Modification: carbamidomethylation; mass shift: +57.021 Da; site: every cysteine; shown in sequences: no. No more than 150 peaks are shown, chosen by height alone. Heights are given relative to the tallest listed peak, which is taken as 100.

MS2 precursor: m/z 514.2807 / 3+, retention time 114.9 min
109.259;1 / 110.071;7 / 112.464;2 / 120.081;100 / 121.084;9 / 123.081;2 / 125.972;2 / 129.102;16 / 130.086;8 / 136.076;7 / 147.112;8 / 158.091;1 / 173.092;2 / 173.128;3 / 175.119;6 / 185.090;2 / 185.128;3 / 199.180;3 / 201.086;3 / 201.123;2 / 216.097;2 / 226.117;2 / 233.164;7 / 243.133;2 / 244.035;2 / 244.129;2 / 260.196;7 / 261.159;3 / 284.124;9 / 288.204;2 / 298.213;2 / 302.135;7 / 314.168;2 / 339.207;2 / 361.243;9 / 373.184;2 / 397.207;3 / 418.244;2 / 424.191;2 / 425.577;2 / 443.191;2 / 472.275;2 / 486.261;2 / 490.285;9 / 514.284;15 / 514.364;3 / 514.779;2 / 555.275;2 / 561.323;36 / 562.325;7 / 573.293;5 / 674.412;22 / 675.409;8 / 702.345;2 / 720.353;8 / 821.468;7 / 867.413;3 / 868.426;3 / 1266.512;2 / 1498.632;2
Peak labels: 147.112 y1 | 260.196 y2 | 361.243 y3 | 490.285 y4 | 561.323 y5 | 674.412 y6 | 821.468 y7 | 244.129 b2 | 486.261 b4 | 573.293 b5 | 720.353 b6 | 867.413 b7 | 129.102 y1-H2O | 130.086 y1-NH3 | 472.275 y4-H2O | 226.117 b2-H2O | 339.207 b3-H2O | 555.275 b5-H2O | 702.345 b6-H2O | 173.092 int. AE-CO | 185.128 int. LA | 201.086 int. AE | 233.164 int. FL-CO | 243.133 int. LE | 261.159 int. FL | 284.124 int. AET-H2O | 302.135 int. AET | 314.168 int. LAE | 120.081 imm. F | 121.084 imm. F+i | 562.325 y5+i
Leading candidate: DKLESFFLAETLK
Reliability: confident
PTMs: none; Share of listed intensity explained: 77%; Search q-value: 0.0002; Neutral mass: 1539.820 Da

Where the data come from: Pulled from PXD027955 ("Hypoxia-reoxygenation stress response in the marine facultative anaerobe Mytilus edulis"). The sample was prepared from Mytilus edulis. Recorded for this sample: material: digestive gland mitochondria; extract: phosphoprotein enrichment; treatment: normoxic control. Digestion: trypsin. Instrument for these spectra: Q Exactive.